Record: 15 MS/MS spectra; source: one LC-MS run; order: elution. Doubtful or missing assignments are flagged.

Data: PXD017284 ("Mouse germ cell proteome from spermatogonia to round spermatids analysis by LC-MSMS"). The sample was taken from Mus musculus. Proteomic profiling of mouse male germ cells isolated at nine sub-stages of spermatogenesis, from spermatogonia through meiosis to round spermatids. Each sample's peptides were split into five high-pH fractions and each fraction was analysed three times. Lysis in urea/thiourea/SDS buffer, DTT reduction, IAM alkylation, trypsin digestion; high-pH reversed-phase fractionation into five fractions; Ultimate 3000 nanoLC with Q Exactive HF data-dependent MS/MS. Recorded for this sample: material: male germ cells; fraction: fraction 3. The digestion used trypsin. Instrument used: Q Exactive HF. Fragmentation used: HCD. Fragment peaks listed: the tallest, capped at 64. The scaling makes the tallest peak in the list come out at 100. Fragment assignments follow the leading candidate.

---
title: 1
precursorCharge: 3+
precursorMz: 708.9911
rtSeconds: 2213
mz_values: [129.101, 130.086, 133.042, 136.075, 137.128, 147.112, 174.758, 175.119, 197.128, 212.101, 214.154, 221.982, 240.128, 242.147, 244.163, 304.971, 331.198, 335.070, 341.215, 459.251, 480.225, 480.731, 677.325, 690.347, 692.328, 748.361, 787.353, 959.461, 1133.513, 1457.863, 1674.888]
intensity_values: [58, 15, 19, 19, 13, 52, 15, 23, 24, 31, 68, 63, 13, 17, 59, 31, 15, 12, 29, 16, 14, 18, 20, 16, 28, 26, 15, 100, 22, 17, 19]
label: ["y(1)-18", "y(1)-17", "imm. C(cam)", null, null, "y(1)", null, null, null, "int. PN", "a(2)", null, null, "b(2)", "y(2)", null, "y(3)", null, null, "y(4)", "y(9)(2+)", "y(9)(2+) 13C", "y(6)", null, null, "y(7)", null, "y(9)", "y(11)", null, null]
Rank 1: QISGSSTGC[+57.0215]LSSPNASMQSPK selected as M+1
Chance of being right: 0.90
Residues whose order the peaks leave open: Q1-I2, S3-L10, P13-N14, S16-M17

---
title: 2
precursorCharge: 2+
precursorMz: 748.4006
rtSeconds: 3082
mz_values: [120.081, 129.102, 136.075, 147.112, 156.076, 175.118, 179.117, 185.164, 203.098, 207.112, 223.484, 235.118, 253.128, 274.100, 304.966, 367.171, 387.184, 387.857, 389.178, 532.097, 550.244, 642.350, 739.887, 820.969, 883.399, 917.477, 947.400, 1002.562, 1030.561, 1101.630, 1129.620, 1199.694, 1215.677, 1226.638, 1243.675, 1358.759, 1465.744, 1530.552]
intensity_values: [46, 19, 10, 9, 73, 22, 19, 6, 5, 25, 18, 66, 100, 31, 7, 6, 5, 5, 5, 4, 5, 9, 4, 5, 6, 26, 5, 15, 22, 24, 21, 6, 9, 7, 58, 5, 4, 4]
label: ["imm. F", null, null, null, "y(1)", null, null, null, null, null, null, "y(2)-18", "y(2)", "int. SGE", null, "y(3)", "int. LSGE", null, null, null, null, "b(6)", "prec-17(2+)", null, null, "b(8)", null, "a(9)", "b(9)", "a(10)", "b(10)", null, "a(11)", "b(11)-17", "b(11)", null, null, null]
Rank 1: RVLSGEFQIVNPH
Chance of being right: 0.99
Residues whose order the peaks leave open: R1-E6, F7-Q8

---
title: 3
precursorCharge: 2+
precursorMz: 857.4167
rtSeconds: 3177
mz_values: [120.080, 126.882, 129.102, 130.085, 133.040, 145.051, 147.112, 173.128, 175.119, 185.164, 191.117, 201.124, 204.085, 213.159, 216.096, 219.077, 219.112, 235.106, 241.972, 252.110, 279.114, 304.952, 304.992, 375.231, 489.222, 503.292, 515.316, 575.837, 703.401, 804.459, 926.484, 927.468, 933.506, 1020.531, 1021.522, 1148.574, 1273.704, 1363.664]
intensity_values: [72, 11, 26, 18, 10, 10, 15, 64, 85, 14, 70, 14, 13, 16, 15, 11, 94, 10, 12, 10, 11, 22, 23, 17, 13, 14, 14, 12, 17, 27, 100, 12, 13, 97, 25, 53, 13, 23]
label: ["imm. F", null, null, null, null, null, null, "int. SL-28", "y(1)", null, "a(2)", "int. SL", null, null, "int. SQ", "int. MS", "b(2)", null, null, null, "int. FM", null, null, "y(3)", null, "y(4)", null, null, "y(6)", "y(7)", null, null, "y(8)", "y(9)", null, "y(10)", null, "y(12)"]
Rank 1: AFMSQQSETSLQSIR selected as M+1
Chance of being right: 0.99
Residues whose order the peaks leave open: A1-F2, S4-Q5, S10-L11, S13-I14

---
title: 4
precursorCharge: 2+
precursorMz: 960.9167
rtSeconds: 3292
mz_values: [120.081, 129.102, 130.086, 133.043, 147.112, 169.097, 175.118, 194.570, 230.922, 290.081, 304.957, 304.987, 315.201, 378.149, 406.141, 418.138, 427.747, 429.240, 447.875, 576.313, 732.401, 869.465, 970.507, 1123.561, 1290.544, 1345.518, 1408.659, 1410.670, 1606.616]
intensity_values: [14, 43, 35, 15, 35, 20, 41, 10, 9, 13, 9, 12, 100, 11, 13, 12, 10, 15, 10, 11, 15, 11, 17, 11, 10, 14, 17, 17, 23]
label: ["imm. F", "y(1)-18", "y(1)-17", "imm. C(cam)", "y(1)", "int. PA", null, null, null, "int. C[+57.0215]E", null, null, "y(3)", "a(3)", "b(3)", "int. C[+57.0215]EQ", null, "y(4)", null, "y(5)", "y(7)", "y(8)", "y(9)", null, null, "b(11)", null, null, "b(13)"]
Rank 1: C[+39.9949]YVC[+57.0215]EQQTHGVFNPAK
Chance of being right: 0.70

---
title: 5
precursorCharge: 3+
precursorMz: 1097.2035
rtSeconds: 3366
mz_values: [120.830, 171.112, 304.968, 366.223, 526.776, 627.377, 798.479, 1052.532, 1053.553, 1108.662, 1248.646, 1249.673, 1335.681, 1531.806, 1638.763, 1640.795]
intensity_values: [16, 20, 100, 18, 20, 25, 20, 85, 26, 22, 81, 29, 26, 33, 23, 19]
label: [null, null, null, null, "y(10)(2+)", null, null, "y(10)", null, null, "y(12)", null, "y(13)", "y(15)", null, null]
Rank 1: AQSTNQTQTDSLSPSPNPVSPVPLNNPTSGPR selected as M+1
Chance of being right: 0.60

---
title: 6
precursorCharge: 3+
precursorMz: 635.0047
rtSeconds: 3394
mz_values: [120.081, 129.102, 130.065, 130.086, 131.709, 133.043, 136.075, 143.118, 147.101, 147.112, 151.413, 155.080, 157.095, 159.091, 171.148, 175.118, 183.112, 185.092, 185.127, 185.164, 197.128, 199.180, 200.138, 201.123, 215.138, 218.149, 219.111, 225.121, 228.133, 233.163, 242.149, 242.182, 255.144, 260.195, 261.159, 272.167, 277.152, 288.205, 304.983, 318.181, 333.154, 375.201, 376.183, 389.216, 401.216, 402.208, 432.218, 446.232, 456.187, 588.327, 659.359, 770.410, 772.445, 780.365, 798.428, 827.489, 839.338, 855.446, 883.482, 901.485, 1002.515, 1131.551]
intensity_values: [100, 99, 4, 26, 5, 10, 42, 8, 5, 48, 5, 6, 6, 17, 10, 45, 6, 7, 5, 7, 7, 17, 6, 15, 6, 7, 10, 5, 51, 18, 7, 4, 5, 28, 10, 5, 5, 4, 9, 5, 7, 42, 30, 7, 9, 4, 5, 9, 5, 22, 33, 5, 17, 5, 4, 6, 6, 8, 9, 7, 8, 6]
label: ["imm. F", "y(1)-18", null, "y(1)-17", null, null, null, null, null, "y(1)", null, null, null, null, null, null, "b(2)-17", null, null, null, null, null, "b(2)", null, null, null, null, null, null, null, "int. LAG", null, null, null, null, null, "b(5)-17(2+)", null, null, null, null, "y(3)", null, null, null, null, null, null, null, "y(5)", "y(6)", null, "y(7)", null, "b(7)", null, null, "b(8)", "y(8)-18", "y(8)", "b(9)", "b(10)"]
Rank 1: KALEQLN[+0.9840]GFELAGRPMK
Chance of being right: 0.98
Residues whose order the peaks leave open: K1-A2, L3-N7, G13-R14, P15-M16

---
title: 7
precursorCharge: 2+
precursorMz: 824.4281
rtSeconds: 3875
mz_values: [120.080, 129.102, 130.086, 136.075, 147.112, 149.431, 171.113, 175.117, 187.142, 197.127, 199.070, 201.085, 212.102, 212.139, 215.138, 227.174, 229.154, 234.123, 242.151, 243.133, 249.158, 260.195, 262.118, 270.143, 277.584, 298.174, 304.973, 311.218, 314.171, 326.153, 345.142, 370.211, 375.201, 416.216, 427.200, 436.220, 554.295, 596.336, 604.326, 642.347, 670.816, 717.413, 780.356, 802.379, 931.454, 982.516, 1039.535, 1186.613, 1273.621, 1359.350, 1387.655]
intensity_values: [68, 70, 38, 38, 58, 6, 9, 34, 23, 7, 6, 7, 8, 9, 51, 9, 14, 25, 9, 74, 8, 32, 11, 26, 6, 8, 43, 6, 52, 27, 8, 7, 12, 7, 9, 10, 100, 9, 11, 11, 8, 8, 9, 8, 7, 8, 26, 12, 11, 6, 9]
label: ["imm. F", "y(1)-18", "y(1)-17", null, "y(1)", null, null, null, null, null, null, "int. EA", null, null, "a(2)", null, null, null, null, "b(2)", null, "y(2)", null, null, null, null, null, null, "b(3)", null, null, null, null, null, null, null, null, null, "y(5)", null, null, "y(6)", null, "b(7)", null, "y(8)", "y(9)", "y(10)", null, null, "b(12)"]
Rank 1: LEAFFGHQLSQEIK selected as M+1
Chance of being right: 0.99
Residues whose order the peaks leave open: L1-E2, S10-E12

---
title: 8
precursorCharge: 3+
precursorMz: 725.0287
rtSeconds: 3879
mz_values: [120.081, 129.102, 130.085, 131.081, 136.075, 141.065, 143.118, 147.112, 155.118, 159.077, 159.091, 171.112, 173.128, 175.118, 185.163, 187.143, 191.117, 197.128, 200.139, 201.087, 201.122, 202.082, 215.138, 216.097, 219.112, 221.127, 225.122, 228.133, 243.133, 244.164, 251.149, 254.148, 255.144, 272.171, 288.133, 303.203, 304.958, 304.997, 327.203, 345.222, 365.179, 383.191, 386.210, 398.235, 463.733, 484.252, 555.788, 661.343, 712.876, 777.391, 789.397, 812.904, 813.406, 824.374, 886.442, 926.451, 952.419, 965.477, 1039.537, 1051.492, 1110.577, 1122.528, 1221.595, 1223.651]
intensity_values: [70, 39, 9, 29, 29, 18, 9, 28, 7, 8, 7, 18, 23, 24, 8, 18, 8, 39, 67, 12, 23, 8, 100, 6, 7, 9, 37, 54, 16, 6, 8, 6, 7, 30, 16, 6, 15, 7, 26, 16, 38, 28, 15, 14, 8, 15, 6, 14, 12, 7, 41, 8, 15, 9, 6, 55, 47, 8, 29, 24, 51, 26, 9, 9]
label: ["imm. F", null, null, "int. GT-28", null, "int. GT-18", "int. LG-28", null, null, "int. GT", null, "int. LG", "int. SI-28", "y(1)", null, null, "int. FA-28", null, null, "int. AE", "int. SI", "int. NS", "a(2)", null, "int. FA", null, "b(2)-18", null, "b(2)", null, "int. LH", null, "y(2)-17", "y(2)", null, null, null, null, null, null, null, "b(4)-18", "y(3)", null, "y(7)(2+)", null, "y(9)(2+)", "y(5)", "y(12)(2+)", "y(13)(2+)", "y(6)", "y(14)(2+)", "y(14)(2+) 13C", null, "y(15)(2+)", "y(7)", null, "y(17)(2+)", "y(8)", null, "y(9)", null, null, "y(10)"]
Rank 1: ELGTFAENSIALHQQFNPR selected as M+1
Chance of being right: 0.99
Residues whose order the peaks leave open: E1-L2, G3-T4, N8-S9, Q15-F16

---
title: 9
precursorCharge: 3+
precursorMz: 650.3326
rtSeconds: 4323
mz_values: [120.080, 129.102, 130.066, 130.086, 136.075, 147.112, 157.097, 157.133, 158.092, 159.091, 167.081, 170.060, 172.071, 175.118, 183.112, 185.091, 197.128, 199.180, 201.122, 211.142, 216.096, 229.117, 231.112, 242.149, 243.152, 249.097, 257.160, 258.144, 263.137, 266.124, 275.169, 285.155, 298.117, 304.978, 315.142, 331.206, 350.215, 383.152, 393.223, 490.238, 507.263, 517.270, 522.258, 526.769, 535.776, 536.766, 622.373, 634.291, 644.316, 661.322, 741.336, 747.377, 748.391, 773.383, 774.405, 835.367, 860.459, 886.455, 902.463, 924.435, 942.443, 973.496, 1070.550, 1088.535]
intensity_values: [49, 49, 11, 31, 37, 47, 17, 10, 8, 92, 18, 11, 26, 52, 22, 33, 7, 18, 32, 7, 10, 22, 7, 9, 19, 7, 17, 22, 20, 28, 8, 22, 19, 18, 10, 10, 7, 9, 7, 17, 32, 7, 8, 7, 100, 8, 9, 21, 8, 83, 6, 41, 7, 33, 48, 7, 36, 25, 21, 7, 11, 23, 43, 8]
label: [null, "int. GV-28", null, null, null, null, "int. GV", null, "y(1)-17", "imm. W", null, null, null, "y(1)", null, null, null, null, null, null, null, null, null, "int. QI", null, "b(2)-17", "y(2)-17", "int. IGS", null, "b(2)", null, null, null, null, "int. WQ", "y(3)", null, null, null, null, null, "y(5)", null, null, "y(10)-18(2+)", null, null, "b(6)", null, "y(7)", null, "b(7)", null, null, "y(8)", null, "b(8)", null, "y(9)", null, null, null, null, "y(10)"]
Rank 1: HQPAEALIWQIGSGEGVR selected as M+1
Chance of being right: 0.90
Residues whose order the peaks leave open: H1-Q2, P3-A6, G12-S13, G14-E15, G16-V17

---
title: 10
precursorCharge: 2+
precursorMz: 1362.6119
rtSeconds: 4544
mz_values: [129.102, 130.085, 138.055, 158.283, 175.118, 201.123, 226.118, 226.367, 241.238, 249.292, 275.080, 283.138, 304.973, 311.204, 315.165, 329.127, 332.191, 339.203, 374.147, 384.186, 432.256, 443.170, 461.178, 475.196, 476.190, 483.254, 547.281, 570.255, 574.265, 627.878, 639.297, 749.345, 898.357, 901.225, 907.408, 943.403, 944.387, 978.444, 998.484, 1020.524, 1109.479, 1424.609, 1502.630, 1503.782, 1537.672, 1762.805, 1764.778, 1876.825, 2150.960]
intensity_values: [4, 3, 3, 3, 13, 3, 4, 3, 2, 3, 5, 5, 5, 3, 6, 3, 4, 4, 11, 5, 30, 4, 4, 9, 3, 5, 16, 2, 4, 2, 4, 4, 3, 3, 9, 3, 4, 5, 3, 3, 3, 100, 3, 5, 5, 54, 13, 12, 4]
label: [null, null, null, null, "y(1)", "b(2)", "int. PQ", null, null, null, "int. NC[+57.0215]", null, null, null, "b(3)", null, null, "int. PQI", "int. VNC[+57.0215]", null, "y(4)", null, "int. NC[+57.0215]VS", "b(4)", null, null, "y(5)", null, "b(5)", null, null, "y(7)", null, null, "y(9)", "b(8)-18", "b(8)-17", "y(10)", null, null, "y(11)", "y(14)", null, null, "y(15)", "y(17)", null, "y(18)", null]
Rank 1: TVNC[+57.0215]VSWNPQIPSMMASASDDGTVR selected as M+1
Chance of being right: 0.99
Residues whose order the peaks leave open: T1-V2, S6-W7, P9-Q10, P12-M14, S17-A18, S19-D20, G22-V24

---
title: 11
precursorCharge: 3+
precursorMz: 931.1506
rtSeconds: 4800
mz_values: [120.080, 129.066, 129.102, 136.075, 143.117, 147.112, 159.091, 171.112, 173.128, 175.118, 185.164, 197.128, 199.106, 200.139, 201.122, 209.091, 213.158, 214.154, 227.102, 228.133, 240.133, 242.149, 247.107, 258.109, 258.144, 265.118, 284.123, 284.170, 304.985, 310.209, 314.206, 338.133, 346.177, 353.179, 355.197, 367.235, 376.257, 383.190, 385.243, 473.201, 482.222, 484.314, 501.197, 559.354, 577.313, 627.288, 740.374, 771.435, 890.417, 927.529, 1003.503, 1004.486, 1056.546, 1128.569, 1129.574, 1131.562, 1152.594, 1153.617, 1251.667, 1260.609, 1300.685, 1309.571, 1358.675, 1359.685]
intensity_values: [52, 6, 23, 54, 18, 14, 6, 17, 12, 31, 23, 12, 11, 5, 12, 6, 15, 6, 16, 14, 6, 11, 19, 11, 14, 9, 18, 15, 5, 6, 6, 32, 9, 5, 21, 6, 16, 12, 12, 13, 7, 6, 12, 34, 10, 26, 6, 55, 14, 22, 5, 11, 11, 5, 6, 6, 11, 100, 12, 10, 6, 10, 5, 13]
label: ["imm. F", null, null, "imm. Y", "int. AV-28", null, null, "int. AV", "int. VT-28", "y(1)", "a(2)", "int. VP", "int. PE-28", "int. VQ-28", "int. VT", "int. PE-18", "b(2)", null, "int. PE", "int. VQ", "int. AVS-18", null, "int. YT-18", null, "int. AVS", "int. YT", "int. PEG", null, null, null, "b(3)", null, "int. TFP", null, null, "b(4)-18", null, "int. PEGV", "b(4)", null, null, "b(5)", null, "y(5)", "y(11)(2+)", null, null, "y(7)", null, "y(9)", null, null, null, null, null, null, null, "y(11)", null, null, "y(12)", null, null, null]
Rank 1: LVTAVSNN[+0.9840]TVQVYTFPEGVPDGILTR
Chance of being right: 0.50
Could also be: LVTAVSN[+0.9840]NTVQVYTFPEGVPDGILTR 0.35

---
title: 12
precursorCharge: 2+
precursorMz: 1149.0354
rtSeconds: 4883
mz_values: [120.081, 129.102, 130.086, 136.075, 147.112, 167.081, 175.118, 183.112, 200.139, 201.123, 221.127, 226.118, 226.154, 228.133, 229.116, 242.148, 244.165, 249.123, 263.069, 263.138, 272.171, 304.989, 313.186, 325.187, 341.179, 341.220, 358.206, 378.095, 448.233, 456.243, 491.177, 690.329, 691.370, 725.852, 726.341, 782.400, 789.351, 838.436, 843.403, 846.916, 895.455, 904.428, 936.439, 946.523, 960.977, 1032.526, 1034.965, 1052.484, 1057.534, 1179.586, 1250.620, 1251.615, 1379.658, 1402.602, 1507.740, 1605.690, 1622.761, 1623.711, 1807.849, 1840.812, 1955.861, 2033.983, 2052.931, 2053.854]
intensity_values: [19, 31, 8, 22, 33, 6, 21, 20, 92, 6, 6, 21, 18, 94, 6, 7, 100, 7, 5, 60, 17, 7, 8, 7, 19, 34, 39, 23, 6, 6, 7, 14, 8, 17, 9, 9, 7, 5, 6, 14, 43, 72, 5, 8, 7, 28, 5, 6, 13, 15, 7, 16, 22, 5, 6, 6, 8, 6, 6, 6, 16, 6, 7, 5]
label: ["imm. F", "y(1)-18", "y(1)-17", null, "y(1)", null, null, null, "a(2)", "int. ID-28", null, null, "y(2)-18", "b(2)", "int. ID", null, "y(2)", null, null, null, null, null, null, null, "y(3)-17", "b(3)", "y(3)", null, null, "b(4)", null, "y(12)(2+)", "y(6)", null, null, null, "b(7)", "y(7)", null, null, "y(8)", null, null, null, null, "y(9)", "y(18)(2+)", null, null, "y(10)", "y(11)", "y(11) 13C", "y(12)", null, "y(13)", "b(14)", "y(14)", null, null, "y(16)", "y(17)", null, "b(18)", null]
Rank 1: NLIDSMDQEAFHGFSFVNPK selected as M+1
Chance of being right: 0.99
Residues whose order the peaks leave open: N1-L2, S5-M6, S15-V17

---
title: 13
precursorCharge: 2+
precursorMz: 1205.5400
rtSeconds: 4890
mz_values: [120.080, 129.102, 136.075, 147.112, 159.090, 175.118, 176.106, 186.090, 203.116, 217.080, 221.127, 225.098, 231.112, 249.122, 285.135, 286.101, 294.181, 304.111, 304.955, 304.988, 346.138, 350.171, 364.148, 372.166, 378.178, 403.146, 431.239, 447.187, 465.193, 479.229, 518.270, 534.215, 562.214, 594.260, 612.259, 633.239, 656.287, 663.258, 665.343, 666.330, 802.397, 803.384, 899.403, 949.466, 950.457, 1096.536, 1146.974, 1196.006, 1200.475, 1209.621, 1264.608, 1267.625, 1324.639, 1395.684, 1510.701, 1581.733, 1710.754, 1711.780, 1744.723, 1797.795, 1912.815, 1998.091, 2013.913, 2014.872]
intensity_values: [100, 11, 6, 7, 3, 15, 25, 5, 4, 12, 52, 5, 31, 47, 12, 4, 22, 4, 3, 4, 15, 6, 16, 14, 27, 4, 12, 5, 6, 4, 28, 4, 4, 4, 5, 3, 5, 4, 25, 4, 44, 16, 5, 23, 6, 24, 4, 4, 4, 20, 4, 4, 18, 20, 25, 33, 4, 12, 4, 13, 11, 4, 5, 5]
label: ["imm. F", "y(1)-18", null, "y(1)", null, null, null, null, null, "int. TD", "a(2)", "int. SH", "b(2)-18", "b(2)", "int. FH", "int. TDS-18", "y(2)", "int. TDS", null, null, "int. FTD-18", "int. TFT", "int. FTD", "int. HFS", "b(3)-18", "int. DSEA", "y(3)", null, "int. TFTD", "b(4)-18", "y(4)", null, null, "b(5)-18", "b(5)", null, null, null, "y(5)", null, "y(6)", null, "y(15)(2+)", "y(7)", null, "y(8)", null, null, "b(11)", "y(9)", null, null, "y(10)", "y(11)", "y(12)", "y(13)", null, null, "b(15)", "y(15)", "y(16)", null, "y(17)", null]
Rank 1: FTFTDSEADADIFFHFSHFK selected as M+1
Chance of being right: 0.99
Residues whose order the peaks leave open: F1-T2, S6-E7

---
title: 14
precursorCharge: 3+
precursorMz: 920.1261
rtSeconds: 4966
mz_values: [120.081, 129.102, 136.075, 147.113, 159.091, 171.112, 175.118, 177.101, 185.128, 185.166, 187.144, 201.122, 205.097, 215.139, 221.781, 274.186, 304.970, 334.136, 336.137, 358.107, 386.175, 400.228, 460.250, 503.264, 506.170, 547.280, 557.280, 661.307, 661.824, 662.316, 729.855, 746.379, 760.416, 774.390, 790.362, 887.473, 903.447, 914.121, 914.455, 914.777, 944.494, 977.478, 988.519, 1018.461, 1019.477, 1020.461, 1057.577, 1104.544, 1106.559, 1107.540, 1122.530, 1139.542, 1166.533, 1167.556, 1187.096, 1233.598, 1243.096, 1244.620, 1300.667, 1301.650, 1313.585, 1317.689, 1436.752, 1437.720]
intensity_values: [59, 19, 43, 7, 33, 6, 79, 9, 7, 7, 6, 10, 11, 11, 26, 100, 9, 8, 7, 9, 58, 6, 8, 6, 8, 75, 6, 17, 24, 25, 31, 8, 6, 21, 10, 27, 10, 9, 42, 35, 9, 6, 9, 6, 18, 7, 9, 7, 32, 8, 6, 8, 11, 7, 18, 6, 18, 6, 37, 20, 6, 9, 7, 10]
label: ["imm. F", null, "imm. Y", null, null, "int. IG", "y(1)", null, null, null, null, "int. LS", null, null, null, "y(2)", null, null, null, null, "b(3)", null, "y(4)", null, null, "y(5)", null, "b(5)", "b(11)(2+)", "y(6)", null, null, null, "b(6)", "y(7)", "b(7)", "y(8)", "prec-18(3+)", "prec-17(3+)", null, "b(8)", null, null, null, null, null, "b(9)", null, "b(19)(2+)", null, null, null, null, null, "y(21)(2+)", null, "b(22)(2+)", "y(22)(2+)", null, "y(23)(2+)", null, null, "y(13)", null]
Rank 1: RNDFQLIGIQDGYLSLLQDSGEVR, carrying a sodium ion in place of a proton (+21.982 Da) at an undetermined site
Chance of being right: 0.90

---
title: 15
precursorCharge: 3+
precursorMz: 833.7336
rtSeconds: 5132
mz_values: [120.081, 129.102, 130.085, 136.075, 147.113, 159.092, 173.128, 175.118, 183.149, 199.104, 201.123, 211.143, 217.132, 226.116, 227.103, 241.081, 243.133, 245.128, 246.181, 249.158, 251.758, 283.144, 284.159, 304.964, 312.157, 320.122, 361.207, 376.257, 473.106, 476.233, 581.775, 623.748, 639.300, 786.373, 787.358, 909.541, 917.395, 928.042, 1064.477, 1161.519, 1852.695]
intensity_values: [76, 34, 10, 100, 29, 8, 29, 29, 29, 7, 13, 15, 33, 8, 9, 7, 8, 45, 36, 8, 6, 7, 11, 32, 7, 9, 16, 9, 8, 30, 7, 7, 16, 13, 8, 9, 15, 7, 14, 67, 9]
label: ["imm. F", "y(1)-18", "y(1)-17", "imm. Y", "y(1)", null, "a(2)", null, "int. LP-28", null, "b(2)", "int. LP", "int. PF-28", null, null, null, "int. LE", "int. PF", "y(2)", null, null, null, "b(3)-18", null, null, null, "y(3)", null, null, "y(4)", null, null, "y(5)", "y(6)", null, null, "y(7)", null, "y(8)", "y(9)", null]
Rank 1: LSTVSGTLESYSLPFMFYN[+0.9840]DVK
Chance of being right: 0.90
Residues whose order the peaks leave open: L1-S2, T3-L13